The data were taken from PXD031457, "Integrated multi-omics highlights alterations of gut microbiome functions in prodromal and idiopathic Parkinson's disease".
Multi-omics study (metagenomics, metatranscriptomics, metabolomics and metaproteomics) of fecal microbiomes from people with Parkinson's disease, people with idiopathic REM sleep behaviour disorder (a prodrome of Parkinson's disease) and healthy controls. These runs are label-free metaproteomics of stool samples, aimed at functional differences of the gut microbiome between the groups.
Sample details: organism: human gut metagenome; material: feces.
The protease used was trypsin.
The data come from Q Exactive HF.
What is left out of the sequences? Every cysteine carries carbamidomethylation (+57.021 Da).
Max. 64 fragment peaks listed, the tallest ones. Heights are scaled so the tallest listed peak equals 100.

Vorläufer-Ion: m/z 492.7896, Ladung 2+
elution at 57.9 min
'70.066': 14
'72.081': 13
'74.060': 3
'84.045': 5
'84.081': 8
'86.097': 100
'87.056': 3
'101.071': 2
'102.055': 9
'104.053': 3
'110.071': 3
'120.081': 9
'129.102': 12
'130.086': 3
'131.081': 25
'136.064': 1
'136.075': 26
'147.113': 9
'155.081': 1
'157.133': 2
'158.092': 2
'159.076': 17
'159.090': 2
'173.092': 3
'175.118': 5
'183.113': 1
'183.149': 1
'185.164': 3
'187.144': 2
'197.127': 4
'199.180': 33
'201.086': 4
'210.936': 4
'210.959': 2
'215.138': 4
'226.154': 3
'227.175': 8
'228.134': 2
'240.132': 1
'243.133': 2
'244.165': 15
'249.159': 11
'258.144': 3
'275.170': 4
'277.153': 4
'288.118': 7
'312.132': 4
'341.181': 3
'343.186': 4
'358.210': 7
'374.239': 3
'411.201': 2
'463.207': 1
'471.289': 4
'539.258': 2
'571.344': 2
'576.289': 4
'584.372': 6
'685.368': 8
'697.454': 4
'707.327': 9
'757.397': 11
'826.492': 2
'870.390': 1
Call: SAELLLNPK
Posterior probability: 99%
Competing matches: none
Formula: C44H77N11O14; Mass error: -0.5 ppm; Bond coverage: 7 of 8; Stretches of unproven order: S1-A2
Peak labels:
'70.066': 14 imm. P
'72.081': 13 ?
'74.060': 3 ?
'84.045': 5 imm. E-H2O
'84.081': 8 imm. K-NH3
'86.097': 100 imm. L/I
'87.056': 3 imm. N
'101.071': 2 ?
'102.055': 9 imm. E
'104.053': 3 ?
'110.071': 3 ?
'120.081': 9 ?
'129.102': 12 y1-H2O
'130.086': 3 y1-NH3
'131.081': 25 a2
'136.064': 1 ?
'136.075': 26 ?
'147.113': 9 y1
'155.081': 1 ?
'157.133': 2 ?
'158.092': 2 ?
'159.076': 17 b2
'159.090': 2 ?
'173.092': 3 int(AE-CO)
'175.118': 5 ?
'183.113': 1 ?
'183.149': 1 ?
'185.164': 3 ?
'187.144': 2 ?
'197.127': 4 ?
'199.180': 33 int(LL-CO)
'201.086': 4 int(AE)
'210.936': 4 ?
'210.959': 2 ?
'215.138': 4 int(EL-CO)
'226.154': 3 y2-H2O
'227.175': 8 int(LL)
'228.134': 2 int(LN)
'240.132': 1 ?
'243.133': 2 int(EL)
'244.165': 15 y2
'249.159': 11 ?
'258.144': 3 ?
'275.170': 4 ?
'277.153': 4 ?
'288.118': 7 b3
'312.132': 4 ?
'341.181': 3 y3-NH3
'343.186': 4 ?
'358.210': 7 y3
'374.239': 3 ?
'411.201': 2 ?
'463.207': 1 ?
'471.289': 4 y4
'539.258': 2 ?
'571.344': 2 ?
'576.289': 4 ?
'584.372': 6 y5
'685.368': 8 ?
'697.454': 4 y6
'707.327': 9 ?
'757.397': 11 ?
'826.492': 2 y7
'870.390': 1 ?